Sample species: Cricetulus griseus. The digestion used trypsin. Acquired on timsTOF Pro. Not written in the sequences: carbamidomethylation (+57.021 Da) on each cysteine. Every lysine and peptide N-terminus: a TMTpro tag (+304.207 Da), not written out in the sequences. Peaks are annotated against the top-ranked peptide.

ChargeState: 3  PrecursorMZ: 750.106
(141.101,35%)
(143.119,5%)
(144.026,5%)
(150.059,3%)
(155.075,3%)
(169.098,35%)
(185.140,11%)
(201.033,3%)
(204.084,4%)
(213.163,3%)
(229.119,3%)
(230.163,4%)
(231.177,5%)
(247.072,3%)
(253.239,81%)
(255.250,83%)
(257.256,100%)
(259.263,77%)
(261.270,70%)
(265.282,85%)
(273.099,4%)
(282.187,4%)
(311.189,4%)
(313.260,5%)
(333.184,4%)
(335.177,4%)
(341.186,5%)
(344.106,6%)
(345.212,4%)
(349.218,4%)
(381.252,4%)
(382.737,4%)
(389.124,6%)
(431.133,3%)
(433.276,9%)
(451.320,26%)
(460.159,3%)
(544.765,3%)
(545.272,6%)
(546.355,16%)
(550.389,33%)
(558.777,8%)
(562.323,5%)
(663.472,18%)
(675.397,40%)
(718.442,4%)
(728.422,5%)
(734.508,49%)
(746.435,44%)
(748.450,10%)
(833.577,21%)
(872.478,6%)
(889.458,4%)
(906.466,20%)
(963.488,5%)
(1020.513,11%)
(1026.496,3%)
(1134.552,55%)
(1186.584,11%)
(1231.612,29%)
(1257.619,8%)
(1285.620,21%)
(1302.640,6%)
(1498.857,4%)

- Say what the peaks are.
  451.320 -> y1, 550.389 -> y2, 663.472 -> y3, 734.508 -> y4, 833.577 -> y5, 433.276 -> b1, 546.355 -> b2, 675.397 -> b3, 746.435 -> b4, 906.466 -> b5, 963.488 -> b6, 1020.513 -> b7, 1134.552 -> b8, 1231.612 -> b9, 1302.640 -> b10, 728.422 -> b4-H2O, 1285.620 -> b10-NH3, 718.442 -> a4, 381.252 -> int PALV, 389.124 -> int CGGN

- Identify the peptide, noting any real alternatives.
  QIEACGGNPALVALVK
Estimated confidence: firm, 99%

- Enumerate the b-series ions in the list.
  b1, b2, b3, b4, b5, b6, b7, b8, b9 and b10.

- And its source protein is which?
  Geranylgeranyl pyrophosphate synthase (Ggps1, G3I3T8), residues 274 to 289.